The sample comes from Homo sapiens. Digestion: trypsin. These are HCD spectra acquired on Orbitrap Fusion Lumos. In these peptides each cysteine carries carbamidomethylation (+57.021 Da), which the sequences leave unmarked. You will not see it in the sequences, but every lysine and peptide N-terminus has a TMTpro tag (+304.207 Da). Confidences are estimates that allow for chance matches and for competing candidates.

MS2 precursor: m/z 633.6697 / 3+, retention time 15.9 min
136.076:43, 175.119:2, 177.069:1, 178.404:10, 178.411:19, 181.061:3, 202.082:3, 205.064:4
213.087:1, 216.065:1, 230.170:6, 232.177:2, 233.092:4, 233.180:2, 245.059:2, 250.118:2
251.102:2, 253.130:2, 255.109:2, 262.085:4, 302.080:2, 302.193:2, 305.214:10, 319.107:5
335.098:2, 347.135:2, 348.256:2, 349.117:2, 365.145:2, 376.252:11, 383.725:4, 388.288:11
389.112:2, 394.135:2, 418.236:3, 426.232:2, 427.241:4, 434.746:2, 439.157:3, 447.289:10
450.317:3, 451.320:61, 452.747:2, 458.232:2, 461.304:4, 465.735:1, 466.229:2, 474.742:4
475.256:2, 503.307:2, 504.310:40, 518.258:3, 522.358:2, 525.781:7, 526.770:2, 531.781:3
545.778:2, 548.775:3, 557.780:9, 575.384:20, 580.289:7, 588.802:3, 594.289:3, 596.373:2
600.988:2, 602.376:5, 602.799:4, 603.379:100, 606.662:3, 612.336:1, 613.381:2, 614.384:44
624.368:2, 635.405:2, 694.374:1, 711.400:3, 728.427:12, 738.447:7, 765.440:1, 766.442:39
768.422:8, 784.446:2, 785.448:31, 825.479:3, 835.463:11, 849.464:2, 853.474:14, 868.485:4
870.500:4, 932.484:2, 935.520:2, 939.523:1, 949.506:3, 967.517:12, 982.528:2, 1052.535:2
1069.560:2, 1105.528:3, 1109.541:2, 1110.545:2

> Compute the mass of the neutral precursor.
1897.987 Da, the result of (m/z minus 1.00728) times 3.

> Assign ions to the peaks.
136.076 is imm Y; 177.069 is int M(+15.99)G-CO; 202.082 is int SN; 205.064 is int M(+15.99)G; 233.092 is int YS-H2O; 251.102 is int YS; 262.085 is int NM(+15.99); 305.214 is intact tag; 319.107 is int NM(+15.99)G; 347.135 is int YSN-H2O; 348.256 is a1; 349.117 is int SNM(+15.99); 365.145 is int YSN; 376.252 is b1; 447.289 is b2; 451.320 is y1; 458.232 is y5-NH3++; 504.310 is b3; 575.384 is a4; 596.373 is y2-H2O; 603.379 is b4; 612.336 is parent-CH4SO+++; 614.384 is y2; 711.400 is y3-NH3; 728.427 is y3; 738.447 is a5; 766.442 is b5; 768.422 is y4-NH3; 785.448 is y4; 825.479 is a6; 835.463 is b6-H2O; 853.474 is b6; 868.485 is y5-CH4SO; 932.484 is y5; 939.523 is a7; 949.506 is b7-H2O; 967.517 is b7; 982.528 is y6-CH4SO; 1069.560 is y7-CH4SO

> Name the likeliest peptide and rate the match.
  AAGVYSNM(+15.99)GNYK - 99%

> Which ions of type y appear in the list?
y1, y2, y3, y4 and y5.

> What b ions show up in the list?
b1, b2, b3, b4, b5, b6 and b7.

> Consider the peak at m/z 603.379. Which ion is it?
The m/z 603.379 peak is b4, meaning the first 4 residues (AAGV), charge 1+.

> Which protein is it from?
Dipeptidyl peptidase 3 (DPP3, Q9NY33), residues 96 to 107.